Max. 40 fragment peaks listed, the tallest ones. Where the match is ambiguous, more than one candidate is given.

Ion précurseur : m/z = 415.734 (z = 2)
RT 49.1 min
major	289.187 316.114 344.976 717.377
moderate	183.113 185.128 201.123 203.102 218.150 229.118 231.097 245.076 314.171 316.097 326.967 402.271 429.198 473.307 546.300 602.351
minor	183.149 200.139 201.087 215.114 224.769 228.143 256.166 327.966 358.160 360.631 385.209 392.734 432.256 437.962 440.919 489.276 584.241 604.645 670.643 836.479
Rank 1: LDEAIAAK
Posterior probability: 99%
Runners-up: none
Theoretical neutral mass: 829.4545 Da
Order not shown by the fragments: A7-K8
Peak annotations: 218.150 -> y2, 289.187 -> y3, 402.271 -> y4, 473.307 -> y5, 602.351 -> y6, 717.377 -> y7, 229.118 -> b2, 358.160 -> b3, 429.198 -> b4, 200.139 -> y2-H2O, 201.123 -> a2, 256.166 -> internal-AIA, 314.171 -> internal-EAI, 316.114 -> internal-DEA, 385.209 -> internal-EAIA

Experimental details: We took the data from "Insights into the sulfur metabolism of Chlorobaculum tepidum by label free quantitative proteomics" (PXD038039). The biological source of the sample is Chlorobaculum tepidum TLS. Experimental condition: material: whole cell lysate; time: 40 hours post incubation. enzyme=trypsin. Fragmentation = HCD.